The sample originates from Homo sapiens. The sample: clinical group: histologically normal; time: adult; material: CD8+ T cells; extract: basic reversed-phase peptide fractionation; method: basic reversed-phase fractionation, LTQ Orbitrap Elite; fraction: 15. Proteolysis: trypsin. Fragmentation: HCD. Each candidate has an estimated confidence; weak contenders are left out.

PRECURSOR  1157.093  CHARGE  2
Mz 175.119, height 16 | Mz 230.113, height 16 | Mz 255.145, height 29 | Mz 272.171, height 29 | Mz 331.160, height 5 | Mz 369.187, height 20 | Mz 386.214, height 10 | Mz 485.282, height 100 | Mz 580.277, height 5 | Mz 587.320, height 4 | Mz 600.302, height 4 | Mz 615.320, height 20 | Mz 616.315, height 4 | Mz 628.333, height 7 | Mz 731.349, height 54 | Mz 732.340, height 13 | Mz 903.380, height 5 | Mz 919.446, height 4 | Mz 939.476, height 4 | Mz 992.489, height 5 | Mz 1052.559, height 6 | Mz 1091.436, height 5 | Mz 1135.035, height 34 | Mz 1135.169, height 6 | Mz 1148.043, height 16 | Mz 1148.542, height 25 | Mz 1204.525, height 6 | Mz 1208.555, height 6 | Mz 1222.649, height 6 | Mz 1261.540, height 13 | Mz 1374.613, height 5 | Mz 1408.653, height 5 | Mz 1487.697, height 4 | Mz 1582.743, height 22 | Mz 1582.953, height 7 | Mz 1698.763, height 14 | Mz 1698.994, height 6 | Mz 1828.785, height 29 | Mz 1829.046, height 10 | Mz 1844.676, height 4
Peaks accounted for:
- y1, 175.119
- y2, 272.171
- y3, 386.214
- y4, 485.282
- y6, 731.349
- b2, 230.113
- b3, 331.160
- b5, 615.320
- y2-NH3, 255.145
- y3-NH3, 369.187
- a5, 587.320
Best candidate: TQTQRPNLIGLTSGDMDVNPR
Assignment confidence: very likely
Formula: C95H161N31O34S
Calculated mass: 2312.1543 Da
Share of listed intensity explained: 52%
Cleavages seen: 8 of 20
From protein: RNA-binding protein 27 (RBM27, Q9P2N5)
Species: Homo sapiens
Neutral mass: 2312.171 Da
Stretches of unproven order: T1-Q2, Q4-R5, P6-D15, M16-D17